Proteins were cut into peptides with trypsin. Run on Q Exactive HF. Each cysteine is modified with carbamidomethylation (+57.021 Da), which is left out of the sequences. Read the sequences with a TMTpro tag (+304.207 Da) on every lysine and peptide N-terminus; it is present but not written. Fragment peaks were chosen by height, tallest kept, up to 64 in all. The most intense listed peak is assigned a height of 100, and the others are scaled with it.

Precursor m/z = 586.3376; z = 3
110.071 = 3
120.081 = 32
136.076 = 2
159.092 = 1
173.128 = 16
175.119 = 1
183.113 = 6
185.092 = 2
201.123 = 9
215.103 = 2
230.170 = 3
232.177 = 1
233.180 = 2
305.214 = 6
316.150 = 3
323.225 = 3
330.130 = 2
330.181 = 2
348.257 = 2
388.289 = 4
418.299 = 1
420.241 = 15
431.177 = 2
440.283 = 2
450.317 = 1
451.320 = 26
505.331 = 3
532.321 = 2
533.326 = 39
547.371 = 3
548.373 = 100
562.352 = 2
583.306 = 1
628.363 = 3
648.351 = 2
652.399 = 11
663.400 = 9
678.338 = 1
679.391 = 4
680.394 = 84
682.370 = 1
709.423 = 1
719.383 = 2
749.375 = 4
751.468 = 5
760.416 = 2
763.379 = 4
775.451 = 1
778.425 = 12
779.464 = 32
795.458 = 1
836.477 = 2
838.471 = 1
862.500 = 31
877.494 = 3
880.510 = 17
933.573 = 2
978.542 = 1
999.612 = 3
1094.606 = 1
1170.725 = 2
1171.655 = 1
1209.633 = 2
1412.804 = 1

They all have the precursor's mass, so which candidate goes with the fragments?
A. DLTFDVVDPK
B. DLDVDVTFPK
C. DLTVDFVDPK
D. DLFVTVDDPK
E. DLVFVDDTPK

Choose D, DLFVTVDDPK.

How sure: very high
Assignments:
- 120.081: imm F
- 173.128: int(VT-CO)
- 183.113: int(VT-H2O)
- 201.123: int(VT)
- 215.103: int(VD)
- 305.214: cleaved tag
- 316.150: int(TVD)
- 330.130: int(VDD)
- 420.241: b_1
- 431.177: int(TVDD)
- 451.320: y_1
- 505.331: a_2
- 533.326: b_2
- 548.373: y_2
- 652.399: a_3
- 663.400: y_3
- 680.394: b_3
- 751.468: a_4
- 760.416: y_4-H2O
- 778.425: y_4
- 779.464: b_4
- 862.500: b_5-H2O
- 877.494: y_5
- 880.510: b_5
- 978.542: y_6
- 1094.606: b_7
- 1209.633: b_8